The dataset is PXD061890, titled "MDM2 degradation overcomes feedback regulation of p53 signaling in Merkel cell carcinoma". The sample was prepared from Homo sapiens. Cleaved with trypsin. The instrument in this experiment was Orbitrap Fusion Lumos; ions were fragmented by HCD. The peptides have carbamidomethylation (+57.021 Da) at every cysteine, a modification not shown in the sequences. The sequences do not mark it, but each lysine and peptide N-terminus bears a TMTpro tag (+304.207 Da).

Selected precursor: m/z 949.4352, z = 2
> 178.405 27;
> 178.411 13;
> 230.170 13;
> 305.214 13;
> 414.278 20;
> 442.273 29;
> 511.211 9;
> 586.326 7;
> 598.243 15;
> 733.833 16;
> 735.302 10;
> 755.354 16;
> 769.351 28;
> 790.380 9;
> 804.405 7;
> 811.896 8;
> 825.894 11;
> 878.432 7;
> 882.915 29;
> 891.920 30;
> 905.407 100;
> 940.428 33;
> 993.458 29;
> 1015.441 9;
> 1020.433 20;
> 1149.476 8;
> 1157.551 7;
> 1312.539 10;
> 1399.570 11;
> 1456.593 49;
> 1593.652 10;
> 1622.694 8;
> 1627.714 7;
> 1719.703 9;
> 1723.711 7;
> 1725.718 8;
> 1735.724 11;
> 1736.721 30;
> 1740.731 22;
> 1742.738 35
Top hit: unidentified